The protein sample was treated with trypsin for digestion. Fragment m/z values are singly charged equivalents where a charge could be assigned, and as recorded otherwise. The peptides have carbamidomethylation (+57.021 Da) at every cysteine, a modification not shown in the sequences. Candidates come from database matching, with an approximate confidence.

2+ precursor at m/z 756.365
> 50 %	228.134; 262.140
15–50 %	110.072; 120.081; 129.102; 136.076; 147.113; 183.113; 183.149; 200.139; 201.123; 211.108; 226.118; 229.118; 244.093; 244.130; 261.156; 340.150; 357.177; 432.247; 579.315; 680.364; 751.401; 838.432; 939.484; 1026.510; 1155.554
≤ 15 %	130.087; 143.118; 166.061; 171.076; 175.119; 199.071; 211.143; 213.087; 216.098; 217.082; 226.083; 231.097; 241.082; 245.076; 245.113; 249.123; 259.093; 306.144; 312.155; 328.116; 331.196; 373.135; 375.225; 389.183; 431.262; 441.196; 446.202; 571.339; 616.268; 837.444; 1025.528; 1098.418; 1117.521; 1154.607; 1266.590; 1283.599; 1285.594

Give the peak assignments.
* 147.113 = y1 +K
* 262.140 = y2 +N[+0.9840]
* 375.225 = y3 +I
* 432.247 = y4 +G
* 579.315 = y5 +F
* 680.364 = y6 +T
* 751.401 = y7 +A
* 838.432 = y8 +S
* 939.484 = y9 +T
* 1026.510 = y10 +S
* 1155.554 = y11 +E
* 228.134 = b2 +LN
* 357.177 = b3 +E
* 129.102 = y1-18
* 130.087 = y1-17
* 244.130 = y2-18
* 245.113 = y2-17
* 1266.590 = y12-18
* 211.108 = b2-17
* 340.150 = b3-17
* 200.139 = a2
* 199.071 = internal-ES-18
* 201.123 = internal-IN[+0.9840]-28
* 216.098 = internal-NE-28
* 217.082 = internal-ES
* 226.083 = internal-NE-18
* 229.118 = internal-IN[+0.9840]
* 231.097 = internal-EE-28
* 241.082 = internal-EE-18
* 244.093 = internal-NE
* 249.123 = internal-TF
* 259.093 = internal-EE
* 306.144 = internal-TFG
* 373.135 = internal-NEE
* 120.081 = Imm-F

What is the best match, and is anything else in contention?
LNEESTSATFGIN[+0.9840]K (strong, 95%)

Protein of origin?
SFRICE_025813 (LOC118264679, A0A2H1W9H6, Spodoptera frugiperda), residues 74 to 87.

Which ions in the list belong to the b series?
b2 and b3.